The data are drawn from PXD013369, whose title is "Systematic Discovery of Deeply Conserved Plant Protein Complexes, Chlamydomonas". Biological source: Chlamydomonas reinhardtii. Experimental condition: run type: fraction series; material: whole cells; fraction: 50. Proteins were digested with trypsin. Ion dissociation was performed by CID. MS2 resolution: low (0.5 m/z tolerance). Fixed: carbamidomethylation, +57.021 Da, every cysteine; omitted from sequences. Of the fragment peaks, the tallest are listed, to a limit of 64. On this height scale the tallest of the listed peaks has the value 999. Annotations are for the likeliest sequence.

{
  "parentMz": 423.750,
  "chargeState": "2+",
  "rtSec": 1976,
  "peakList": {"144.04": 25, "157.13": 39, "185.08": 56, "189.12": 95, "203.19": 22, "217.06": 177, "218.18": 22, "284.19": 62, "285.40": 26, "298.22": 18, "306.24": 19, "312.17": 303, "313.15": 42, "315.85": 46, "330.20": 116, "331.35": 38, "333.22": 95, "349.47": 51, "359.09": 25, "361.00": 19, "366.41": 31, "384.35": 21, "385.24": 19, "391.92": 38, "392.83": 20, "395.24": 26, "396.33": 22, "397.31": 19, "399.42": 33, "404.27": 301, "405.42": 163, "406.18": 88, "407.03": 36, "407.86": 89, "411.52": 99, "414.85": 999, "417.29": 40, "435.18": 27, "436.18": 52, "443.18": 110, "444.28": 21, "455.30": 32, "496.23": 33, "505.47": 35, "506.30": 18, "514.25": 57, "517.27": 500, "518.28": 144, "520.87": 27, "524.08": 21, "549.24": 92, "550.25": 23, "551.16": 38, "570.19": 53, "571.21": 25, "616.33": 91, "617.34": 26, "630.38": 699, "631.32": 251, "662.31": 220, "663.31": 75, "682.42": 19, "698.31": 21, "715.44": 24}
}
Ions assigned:
- y3 +SVK, 333.22
- y4 +A, 404.27
- y5 +L, 517.27
- y6 +L, 630.38
- b2 +DT, 217.06
- b3 +L, 330.20
- b4 +L, 443.18
- b5 +A, 514.25
- b3-18, 312.17
- b5-18, 496.23
- a2, 189.12
- precursor-18(2+), 414.85
- b4 iso1, 444.28
- y5 iso1, 518.28
- y6 iso1, 631.32
Candidates:
1) DTLLASVK, probability 0.99
Modifications: none; Explained intensity: 64%; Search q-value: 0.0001; Organism: Chlamydomonas reinhardtii